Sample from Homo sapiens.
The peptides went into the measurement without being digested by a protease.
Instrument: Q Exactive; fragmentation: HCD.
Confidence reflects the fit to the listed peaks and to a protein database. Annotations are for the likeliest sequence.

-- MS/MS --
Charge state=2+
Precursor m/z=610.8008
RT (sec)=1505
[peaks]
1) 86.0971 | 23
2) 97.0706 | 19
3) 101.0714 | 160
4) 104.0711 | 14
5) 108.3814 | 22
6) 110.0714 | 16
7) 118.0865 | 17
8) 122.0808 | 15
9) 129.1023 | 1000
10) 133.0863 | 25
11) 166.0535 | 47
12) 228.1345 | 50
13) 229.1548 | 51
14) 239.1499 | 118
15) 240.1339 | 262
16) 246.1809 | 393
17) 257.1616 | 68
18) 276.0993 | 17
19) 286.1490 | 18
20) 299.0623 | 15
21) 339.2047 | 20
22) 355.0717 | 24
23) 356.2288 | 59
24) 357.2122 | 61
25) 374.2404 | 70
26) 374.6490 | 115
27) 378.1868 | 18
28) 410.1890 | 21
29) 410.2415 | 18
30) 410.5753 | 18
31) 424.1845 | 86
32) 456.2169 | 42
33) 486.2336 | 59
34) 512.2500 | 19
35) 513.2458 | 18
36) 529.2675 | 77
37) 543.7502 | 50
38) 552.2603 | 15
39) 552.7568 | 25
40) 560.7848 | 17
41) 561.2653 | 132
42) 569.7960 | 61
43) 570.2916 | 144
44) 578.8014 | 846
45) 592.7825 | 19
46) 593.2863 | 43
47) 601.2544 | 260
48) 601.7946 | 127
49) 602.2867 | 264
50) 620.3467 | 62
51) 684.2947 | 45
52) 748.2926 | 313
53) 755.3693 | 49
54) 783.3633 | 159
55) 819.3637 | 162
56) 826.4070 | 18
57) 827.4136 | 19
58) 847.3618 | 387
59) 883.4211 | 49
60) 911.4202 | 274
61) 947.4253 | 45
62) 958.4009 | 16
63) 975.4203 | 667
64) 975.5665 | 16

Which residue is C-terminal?
It is valine (V).

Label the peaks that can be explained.
578.80 precursor-64^2 | 975.42 b8 | 246.18 y2 | 847.36 b7 | 748.29 b6 | 911.42 b8-64 | 602.29 precursor-17^2 | 601.25 b5 | 819.36 a7 | 101.07 imm. Q | 783.36 b7-64 | 601.79 precursor-18^2 | 374.65 b6^2 | 424.18 b7^2 | 374.24 y3 | 257.16 internal-QK | 620.35 y5 | 357.21 y3-17 | 356.23 y3-18 | 486.23 b4 | 229.15 y2-17 | 543.75 b9-17^2 | 228.13 internal-VQ | 947.43 a8 | 684.29 b6-64 | 286.15 b2 | 118.09 y1 | 958.40 b8-17 | 552.26 b9^2

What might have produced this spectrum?
REAEDM[Oxidation]VQKV (high)

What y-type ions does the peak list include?
y1, y2, y3 and y5.